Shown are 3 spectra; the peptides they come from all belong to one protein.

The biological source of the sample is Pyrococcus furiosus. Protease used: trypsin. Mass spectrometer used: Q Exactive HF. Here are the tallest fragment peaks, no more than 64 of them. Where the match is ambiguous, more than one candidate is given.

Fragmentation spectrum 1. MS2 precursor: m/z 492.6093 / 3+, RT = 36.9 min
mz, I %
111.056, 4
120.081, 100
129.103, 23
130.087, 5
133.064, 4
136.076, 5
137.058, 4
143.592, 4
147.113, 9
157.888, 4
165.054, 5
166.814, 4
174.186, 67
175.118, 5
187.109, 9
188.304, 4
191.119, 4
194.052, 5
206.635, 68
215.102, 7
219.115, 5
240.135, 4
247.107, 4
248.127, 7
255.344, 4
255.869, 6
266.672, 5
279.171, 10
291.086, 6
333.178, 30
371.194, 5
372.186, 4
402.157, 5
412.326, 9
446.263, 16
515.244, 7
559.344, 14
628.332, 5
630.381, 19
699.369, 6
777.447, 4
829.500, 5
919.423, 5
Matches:
1. AEKGEIAFALIGEK [99%]
Annotated peaks:
120.081	immonium F
129.103	y1-H2O
130.087	y1-NH3
147.113	y1
191.119	int AF-CO
219.115	int AF
333.178	y3
371.194	int GEIA
446.263	y4
515.244	b5
559.344	y5
628.332	b6
630.381	y6
699.369	b7
777.447	y7

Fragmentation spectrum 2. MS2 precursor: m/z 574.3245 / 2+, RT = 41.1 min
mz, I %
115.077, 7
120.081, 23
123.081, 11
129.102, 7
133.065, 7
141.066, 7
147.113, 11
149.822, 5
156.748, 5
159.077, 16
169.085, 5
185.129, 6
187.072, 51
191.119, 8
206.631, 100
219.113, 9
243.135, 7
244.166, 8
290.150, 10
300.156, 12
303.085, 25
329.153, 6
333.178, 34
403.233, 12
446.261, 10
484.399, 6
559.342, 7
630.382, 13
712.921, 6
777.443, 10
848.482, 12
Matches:
1. GEIAFALIGEK [99%]
Annotated peaks:
120.081	immonium F
129.102	y1-H2O
147.113	y1
159.077	a2
185.129	int IA
187.072	b2
191.119	int AF-CO
219.113	int AF
243.135	int EI
290.150	int AFA
300.156	b3
333.178	y3
403.233	int IAFA
446.261	y4
559.342	y5
630.382	y6
777.443	y7
848.482	y8

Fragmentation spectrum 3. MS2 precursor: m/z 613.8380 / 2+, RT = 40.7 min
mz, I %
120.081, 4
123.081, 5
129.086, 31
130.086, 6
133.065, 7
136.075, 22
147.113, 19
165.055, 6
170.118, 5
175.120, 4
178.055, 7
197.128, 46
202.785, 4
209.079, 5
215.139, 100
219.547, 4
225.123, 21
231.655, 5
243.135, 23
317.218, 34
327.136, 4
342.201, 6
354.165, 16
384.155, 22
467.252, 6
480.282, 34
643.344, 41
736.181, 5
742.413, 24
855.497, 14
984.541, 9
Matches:
1. EIELVYYGLK [99%]
Annotated peaks:
130.086	y1-NH3
136.075	immonium Y
147.113	y1
215.139	a2
225.123	b2-H2O
243.135	b2
317.218	y3
327.136	int YY
342.201	int ELV
354.165	b3-H2O
384.155	int YYG
467.252	b4-H2O
480.282	y4
643.344	y5
742.413	y6
855.497	y7
984.541	y8

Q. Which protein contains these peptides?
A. Chromosome partitioning protein ParB (PFDSM3638_01755, A0A5C0XQG6).

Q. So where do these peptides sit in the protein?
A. AEKGEIAFALIGEK (134-147), GEIAFALIGEK (137-147), EIELVYYGLK (173-182).

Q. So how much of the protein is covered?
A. Sequence coverage is 10% (24 of 242 residues).